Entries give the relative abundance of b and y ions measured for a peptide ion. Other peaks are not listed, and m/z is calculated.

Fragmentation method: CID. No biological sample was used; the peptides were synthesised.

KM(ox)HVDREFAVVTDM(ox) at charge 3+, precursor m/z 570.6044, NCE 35
166.053 <0.064> <y1>
207.102 <0.004> <b3²⁺>
276.138 <0.021> <b2>
281.080 <0.085> <y2>
314.150 <0.014> <b5²⁺>
382.128 <0.138> <y3>
392.200 <0.042> <b6²⁺>
413.197 <0.013> <b3>
456.721 <0.041> <b7²⁺>
481.196 <0.115> <y4>
512.265 <0.030> <b4>
530.256 <0.080> <b8²⁺>
542.261 <0.104> <y9²⁺>
565.774 <0.004> <b9²⁺>
580.265 <0.018> <y5>
615.308 <0.539> <b10²⁺>
627.292 <0.024> <b5>
649.308 <0.041> <y11²⁺>
651.302 <0.048> <y6>
664.843 <1.000> <b11²⁺>
715.366 <0.463> <b12²⁺>
717.838 <0.049> <y12²⁺>
772.880 <0.910> <b13²⁺>
783.393 <0.057> <b6>
791.355 <0.122> <y13²⁺>
798.370 <0.021> <y7>
912.436 <0.007> <b7>
927.413 <0.005> <y8>
1059.504 <0.001> <b8>
1083.514 <0.001> <y9>
1198.541 <0.001> <y10>
1297.609 <0.001> <y11>

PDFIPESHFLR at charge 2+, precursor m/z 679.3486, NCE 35
213.087 <0.050> <b2>
288.203 <0.009> <y2>
330.185 <0.003> <y5²⁺>
360.155 <0.253> <b3>
394.706 <0.001> <y6²⁺>
435.271 <0.013> <y3>
443.233 <0.057> <y7²⁺>
462.217 <0.001> <b8²⁺>
473.239 <0.142> <b4>
535.751 <0.002> <b9²⁺>
570.292 <0.007> <b5>
572.330 <0.015> <y4>
573.309 <0.098> <y9²⁺>
592.293 <0.002> <b10²⁺>
630.822 <0.024> <y10²⁺>
659.362 <0.033> <y5>
699.335 <0.009> <b6>
786.367 <0.008> <b7>
788.405 <0.015> <y6>
885.458 <1.000> <y7>
923.426 <0.009> <b8>
998.542 <0.042> <y8>
1070.494 <0.007> <b9>
1145.610 <0.019> <y9>
1183.578 <0.013> <b10>
1260.637 <0.004> <y10>

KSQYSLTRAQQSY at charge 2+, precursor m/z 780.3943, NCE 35
216.134 <0.001> <b2>
269.113 <0.054> <y2>
344.193 <0.055> <b3>
354.190 <0.005> <b6²⁺>
376.688 <0.002> <y6²⁺>
397.172 <0.083> <y3>
404.714 <0.002> <b7²⁺>
427.212 <0.017> <y7²⁺>
482.764 <0.011> <b8²⁺>
507.256 <0.167> <b4>
518.283 <0.036> <b9²⁺>
525.230 <0.042> <y4>
527.270 <0.048> <y9²⁺>
582.312 <0.158> <b10²⁺>
594.288 <0.063> <b5>
596.267 <0.051> <y5>
608.801 <0.034> <y10²⁺>
646.341 <1.000> <b11²⁺>
672.831 <0.190> <y11²⁺>
689.857 <0.547> <b12²⁺>
707.372 <0.197> <b6>
716.347 <0.090> <y12²⁺>
752.369 <0.362> <y6>
808.420 <0.087> <b7>
853.416 <0.656> <y7>
964.521 <0.297> <b8>
966.500 <0.424> <y8>
1035.558 <0.422> <b9>
1053.532 <0.911> <y9>
1163.617 <0.565> <b10>
1216.596 <0.562> <y10>
1291.675 <0.042> <b11>
1344.654 <0.278> <y11>
1378.707 <0.006> <b12>
1431.686 <0.702> <y12>

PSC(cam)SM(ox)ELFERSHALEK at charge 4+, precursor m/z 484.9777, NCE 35
147.113 <0.017> <y1>
185.092 <0.030> <b2>
195.123 <0.004> <y3²⁺>
276.155 <0.020> <y2>
280.828 <0.065> <y7³⁺>
299.171 <0.036> <y5²⁺>
323.842 <0.005> <y8³⁺>
345.123 <0.026> <b3>
372.865 <0.068> <y9³⁺>
389.239 <0.041> <y3>
410.559 <0.103> <y10³⁺>
420.738 <0.045> <y7²⁺>
432.155 <0.069> <b4>
453.574 <0.050> <y11³⁺>
460.277 <0.127> <y4>
493.211 <0.028> <b12³⁺>
502.585 <0.019> <y12³⁺>
516.891 <0.033> <b13³⁺>
531.596 <0.045> <y13³⁺>
558.793 <0.822> <y9²⁺>
579.190 <0.112> <b5>
584.940 <0.161> <y14³⁺>
597.599 <0.208> <b15³⁺>
615.336 <0.302> <y10²⁺>
627.268 <1.000> <b10²⁺>
670.784 <0.074> <b11²⁺>
679.857 <0.240> <y11²⁺>
684.367 <0.018> <y6>
708.233 <0.254> <b6>
739.314 <0.038> <b12²⁺>
753.375 <0.017> <y12²⁺>
774.832 <0.012> <b13²⁺>
796.891 <0.067> <y13²⁺>
821.317 <0.034> <b7>
831.374 <0.004> <b14²⁺>
840.469 <0.030> <y7>
920.422 <0.003> <y15²⁺>
969.511 <0.001> <y8>
1097.428 <0.003> <b9>

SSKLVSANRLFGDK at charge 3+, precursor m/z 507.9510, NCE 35
147.113 <0.030> <y1>
152.087 <0.001> <b3²⁺>
160.084 <0.001> <y3²⁺>
175.071 <0.021> <b2>
258.163 <0.002> <b5²⁺>
262.140 <0.019> <y2>
290.160 <0.003> <y5²⁺>
303.166 <0.052> <b3>
319.161 <0.068> <y3>
337.198 <0.005> <b7²⁺>
368.211 <0.019> <y6²⁺>
394.219 <0.006> <b8²⁺>
416.250 <0.208> <b4>
425.233 <0.026> <y7²⁺>
460.751 <0.072> <y8²⁺>
466.230 <0.069> <y4>
472.270 <0.060> <b9²⁺>
504.267 <0.001> <y9²⁺>
515.319 <0.074> <b5>
528.812 <0.031> <b10²⁺>
553.801 <0.787> <y10²⁺>
579.314 <0.054> <y5>
602.346 <0.077> <b11²⁺>
602.351 <0.077> <b6>
610.343 <1.000> <y11²⁺>
630.857 <0.014> <b12²⁺>
673.388 <0.021> <b7>
674.391 <0.548> <y12²⁺>
688.370 <0.500> <b13²⁺>
717.907 <0.048> <y13²⁺>
735.415 <0.009> <y6>
787.431 <0.010> <b8>
849.458 <0.017> <y7>
920.495 <0.010> <y8>
943.532 <0.005> <b9>
1007.527 <0.049> <y9>
1056.616 <0.002> <b10>
1106.595 <0.006> <y10>
1203.684 <0.001> <b11>
1219.679 <0.002> <y11>

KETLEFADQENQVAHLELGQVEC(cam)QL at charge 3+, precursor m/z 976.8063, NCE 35
301.163 <0.001> <b5²⁺>
374.697 <0.001> <b6²⁺>
410.216 <0.001> <b7²⁺>
420.191 <0.095> <y3>
472.277 <0.011> <b4>
549.234 <0.048> <y4>
596.280 <0.003> <b10²⁺>
601.319 <0.028> <b5>
648.302 <0.087> <y5>
653.302 <0.004> <b11²⁺>
663.330 <0.007> <y11²⁺>
717.331 <0.020> <b12²⁺>
748.382 <0.029> <y13²⁺>
748.388 <0.029> <b6>
766.865 <0.043> <b13²⁺>
776.361 <0.028> <y6>
802.384 <0.022> <b14²⁺>
819.425 <0.031> <b7>
833.382 <0.194> <y7>
869.433 <0.019> <y15²⁺>
870.913 <0.024> <b15²⁺>
927.455 <0.190> <b16²⁺>
933.954 <0.214> <y16²⁺>
934.452 <0.078> <b8>
946.466 <0.171> <y8>
991.976 <0.349> <b17²⁺>
1055.497 <0.022> <y18²⁺>
1062.510 <0.014> <b9>
1075.509 <0.028> <y9>
1077.029 <0.074> <b19²⁺>
1091.016 <0.019> <y19²⁺>
1141.058 <0.696> <b20²⁺>
1164.550 <0.049> <y20²⁺>
1188.593 <0.007> <y10>
1190.593 <1.000> <b21²⁺>
1191.553 <0.680> <b10>
1229.071 <0.009> <y21²⁺>
1305.596 <0.010> <b11>
1325.652 <0.027> <y11>
1335.129 <0.310> <b23²⁺>
1336.137 <0.164> <y23²⁺>
1396.689 <0.017> <y12>
1400.658 <0.022> <y24²⁺>
1433.654 <0.007> <b12>
1495.757 <0.012> <y13>
1532.723 <0.005> <b13>
1603.760 <0.002> <b14>
1737.859 <0.001> <y15>
1853.903 <0.001> <b16>
1982.945 <0.001> <b17>